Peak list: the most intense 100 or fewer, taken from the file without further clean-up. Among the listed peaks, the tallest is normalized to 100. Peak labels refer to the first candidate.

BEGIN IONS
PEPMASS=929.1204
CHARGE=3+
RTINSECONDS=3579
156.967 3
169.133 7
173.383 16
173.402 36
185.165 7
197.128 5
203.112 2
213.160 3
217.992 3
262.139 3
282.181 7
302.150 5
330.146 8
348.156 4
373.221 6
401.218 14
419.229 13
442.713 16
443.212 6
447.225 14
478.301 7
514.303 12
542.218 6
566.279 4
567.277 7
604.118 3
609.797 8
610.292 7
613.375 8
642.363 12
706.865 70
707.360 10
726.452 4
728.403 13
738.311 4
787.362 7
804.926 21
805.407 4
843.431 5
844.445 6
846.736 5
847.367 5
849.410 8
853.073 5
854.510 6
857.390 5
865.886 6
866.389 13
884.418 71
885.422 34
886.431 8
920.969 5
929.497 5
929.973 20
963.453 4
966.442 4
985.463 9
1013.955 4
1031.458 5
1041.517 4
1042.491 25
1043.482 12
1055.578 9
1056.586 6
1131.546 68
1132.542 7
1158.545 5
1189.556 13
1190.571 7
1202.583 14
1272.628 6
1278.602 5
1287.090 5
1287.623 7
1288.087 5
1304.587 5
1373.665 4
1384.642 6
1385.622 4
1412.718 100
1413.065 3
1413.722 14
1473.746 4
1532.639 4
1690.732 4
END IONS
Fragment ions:
262.139  y2
567.277  y5
787.362  y7
884.418  y8
442.713  y8 2+
985.463  y9
1042.491  y10
1189.556  y11
1304.587  y12
1532.639  y14
865.886  y16 2+
966.442  y19 2+
1287.090  y25 2+
213.160  b2
514.303  b5
613.375  b6
726.452  b7
854.510  b8
1055.578  b11
866.389  y8-H2O
857.390  y16-NH3 2+
1278.602  y25-NH3 2+
185.165  a2
302.150  int(PGF)
401.218  int(PGFV)
542.218  int(PTNND)
642.363  int(PGFVIQ)
443.212  y8 2+ M+1
885.422  y8 M+1
886.431  y8 M+2
1056.586  b11 M+1
Match: VIPGFVIQGGSPTNNDFGTPGYSFADK (confidence 99%)
Mods: none
Elemental formula: C127H185N31O40
Monoisotopic mass: 2784.3395 Da
Precursor error: -0.0 ppm
Explained intensity: 35%
Backbone bonds with an ion: 15 of 26
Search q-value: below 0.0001
Organism: Ferrimicrobium acidiphilum
Order taken from the database: V1-I2, P3-F5, G9-S11, P12-T13, G21-Y22, S23-A25, D26-K27

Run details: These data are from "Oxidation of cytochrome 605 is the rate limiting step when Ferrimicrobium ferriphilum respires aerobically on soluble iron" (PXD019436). Sample species: Ferrimicrobium acidiphilum DSM 19497. Sample conditions: run type: fraction series; strain: DSM 19497; material: cells; fraction: basic reverse phase fraction 01. Digestion was done with trypsin. MS instrument: Orbitrap Fusion | fragmentation: HCD.